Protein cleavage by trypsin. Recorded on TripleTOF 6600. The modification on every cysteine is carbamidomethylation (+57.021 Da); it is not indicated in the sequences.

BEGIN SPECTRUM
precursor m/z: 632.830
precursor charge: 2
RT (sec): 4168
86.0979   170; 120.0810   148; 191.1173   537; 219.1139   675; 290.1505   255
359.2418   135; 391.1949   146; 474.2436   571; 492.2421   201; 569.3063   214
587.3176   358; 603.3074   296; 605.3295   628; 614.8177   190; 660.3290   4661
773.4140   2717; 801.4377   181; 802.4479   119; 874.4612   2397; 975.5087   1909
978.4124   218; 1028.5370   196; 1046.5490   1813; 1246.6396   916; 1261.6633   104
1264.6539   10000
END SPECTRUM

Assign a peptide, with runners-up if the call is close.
{"AFATTLGEDLAR": 0.99}

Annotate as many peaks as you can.
immonium L/I	86.10
immonium F	120.08
a2	191.12
b2	219.11
b3	290.15
y3	359.24
b4	391.19
b5	492.24
b6-H2O	587.32
y5	603.31
b6	605.33
y6	660.33
y7	773.41
y8	874.46
y9	975.51
y10-H2O	1028.54
y10	1046.55
parent	1264.65

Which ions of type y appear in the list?
y3, y5, y6, y7, y8, y9 and y10.